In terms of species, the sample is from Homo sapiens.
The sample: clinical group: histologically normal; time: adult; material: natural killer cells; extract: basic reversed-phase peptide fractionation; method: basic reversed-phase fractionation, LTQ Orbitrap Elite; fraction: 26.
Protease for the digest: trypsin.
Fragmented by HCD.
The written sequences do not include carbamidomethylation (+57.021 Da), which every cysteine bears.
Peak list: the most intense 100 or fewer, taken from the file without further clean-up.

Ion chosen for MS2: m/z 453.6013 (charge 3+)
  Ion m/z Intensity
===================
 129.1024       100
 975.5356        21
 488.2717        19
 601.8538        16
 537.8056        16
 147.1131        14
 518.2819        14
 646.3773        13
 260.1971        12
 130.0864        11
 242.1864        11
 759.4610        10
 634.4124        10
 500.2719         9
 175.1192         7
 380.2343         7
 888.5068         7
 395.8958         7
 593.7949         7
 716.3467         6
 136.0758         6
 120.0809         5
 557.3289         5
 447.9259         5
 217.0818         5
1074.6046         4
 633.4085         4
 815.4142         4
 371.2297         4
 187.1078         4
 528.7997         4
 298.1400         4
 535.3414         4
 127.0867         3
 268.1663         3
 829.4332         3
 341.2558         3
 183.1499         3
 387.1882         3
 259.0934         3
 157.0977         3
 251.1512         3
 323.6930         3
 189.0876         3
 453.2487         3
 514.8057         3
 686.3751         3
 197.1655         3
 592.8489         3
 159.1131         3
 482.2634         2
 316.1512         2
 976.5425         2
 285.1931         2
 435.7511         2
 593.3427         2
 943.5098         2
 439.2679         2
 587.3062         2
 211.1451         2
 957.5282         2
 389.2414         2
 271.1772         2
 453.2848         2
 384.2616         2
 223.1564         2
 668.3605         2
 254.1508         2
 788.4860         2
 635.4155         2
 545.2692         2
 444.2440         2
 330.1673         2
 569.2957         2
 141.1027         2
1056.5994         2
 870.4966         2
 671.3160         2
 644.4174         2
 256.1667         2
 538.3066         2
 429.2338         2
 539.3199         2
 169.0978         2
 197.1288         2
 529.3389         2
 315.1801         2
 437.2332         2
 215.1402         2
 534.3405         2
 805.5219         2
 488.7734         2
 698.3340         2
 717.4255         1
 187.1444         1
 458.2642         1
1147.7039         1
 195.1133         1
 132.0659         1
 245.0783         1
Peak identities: 129.1024 [a1]; 130.0864 [y1-NH3]; 147.1131 [y1]; 157.0977 [b1]; 159.1131 [internal VS-CO]; 169.0978 [internal VS-H2O]; 187.1078 [internal VS]; 189.0876 [internal SE-CO]; 217.0818 [internal SE]; 242.1864 [y2-H2O]; 259.0934 [internal EE]; 260.1971 [y2]; 268.1663 [b2-NH3]; 285.1931 [b2]; 298.1400 [internal VSE-H2O]; 315.1801 [y5-NH3(2+)]; 316.1512 [internal VSE]; 323.6930 [y5(2+)]; 330.1673 [internal SEL]; 371.2297 [y3-H2O]; 380.2343 [y6(2+)]; 384.2616 [b3]; 387.1882 [internal KEE]; 389.2414 [y3]; 429.2338 [internal VSEL]; 435.7511 [y7-H2O(2+)]; 444.2440 [internal KVSE]; 447.9259 [precursor-NH3(3+)]; 458.2642 [internal SELK]; 488.2717 [y8(2+)]; 488.7734 [y8(2+) 13C]; 500.2719 [y4-H2O]; 518.2819 [y4]; 528.7997 [y9-H2O(2+)]; 537.8056 [y9(2+)]; 538.3066 [y9(2+) 13C]; 592.8489 [y10-H2O(2+)]; 593.3427 [y10-NH3(2+)]; 601.8538 [y10(2+)]; 646.3773 [y5]; 759.4610 [y6]; 870.4966 [y7-H2O]; 888.5068 [y7]; 957.5282 [y8-H2O]; 975.5356 [y8]; 976.5425 [y8 13C]; 1056.5994 [y9-H2O]; 1074.6046 [y9]
Matches: {"[Carbamyl]-LKVSELKEELK": "99%"}
Molecular formula: C60H107N15O20 | Precursor mass error: +0.3 ppm | Explained intensity: 71% | Backbone bonds with an ion: 10 of 10 | Protein match: Heterogeneous nuclear ribonucleoprotein U (HNRNPU, Q00839) | Measured neutral mass: 1357.782 Da | Order taken from the database: none